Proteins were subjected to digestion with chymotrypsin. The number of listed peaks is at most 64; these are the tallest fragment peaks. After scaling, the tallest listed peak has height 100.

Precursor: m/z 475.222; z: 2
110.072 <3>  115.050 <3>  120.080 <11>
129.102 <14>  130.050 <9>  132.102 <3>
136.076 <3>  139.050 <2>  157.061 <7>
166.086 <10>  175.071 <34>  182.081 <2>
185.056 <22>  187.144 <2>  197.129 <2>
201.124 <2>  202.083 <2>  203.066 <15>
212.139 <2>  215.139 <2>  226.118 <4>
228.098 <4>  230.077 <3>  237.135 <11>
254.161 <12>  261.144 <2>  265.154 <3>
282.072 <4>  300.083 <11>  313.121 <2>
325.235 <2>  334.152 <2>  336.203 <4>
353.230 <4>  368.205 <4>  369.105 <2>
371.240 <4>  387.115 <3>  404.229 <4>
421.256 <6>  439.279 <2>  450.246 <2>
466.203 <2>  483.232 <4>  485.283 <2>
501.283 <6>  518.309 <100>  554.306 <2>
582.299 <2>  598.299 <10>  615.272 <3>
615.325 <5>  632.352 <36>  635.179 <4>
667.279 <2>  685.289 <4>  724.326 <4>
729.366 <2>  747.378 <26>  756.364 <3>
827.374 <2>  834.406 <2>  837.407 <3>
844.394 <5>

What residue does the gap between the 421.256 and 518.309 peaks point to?
Here the gap is 97.053, a match for proline (P) with its residue mass of 97.053.

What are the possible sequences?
{"DSDNPRVF": "confident, 99%"}

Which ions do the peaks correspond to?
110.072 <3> [none]  115.050 <3> [none]  120.080 <11> [imm. F]
129.102 <14> [none]  130.050 <9> [none]  132.102 <3> [none]
136.076 <3> [none]  139.050 <2> [none]  157.061 <7> [none]
166.086 <10> [y1]  175.071 <34> [a2]  182.081 <2> [none]
185.056 <22> [b2-H2O]  187.144 <2> [none]  197.129 <2> [none]
201.124 <2> [none]  202.083 <2> [int(DN-CO)]  203.066 <15> [b2]
212.139 <2> [none]  215.139 <2> [none]  226.118 <4> [none]
228.098 <4> [none]  230.077 <3> [int(DN)]  237.135 <11> [none]
254.161 <12> [int(PR)]  261.144 <2> [none]  265.154 <3> [y2]
282.072 <4> [none]  300.083 <11> [b3-H2O]  313.121 <2> [none]
325.235 <2> [none]  334.152 <2> [none]  336.203 <4> [none]
353.230 <4> [int(PRV)]  368.205 <4> [int(NPR)]  369.105 <2> [none]
371.240 <4> [none]  387.115 <3> [none]  404.229 <4> [y3-NH3]
421.256 <6> [y3]  439.279 <2> [none]  450.246 <2> [none]
466.203 <2> [none]  483.232 <4> [int(DNPR)]  485.283 <2> [none]
501.283 <6> [y4-NH3]  518.309 <100> [y4]  554.306 <2> [none]
582.299 <2> [none]  598.299 <10> [none]  615.272 <3> [none]
615.325 <5> [y5-NH3]  632.352 <36> [y5]  635.179 <4> [none]
667.279 <2> [b6-H2O]  685.289 <4> [b6]  724.326 <4> [none]
729.366 <2> [y6-H2O]  747.378 <26> [y6]  756.364 <3> [none]
827.374 <2> [none]  834.406 <2> [y7]  837.407 <3> [none]
844.394 <5> [none]

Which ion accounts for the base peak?
The peak at m/z 518.309 comes from y4, that is, the last 4 residues (PRVF), charge 1+.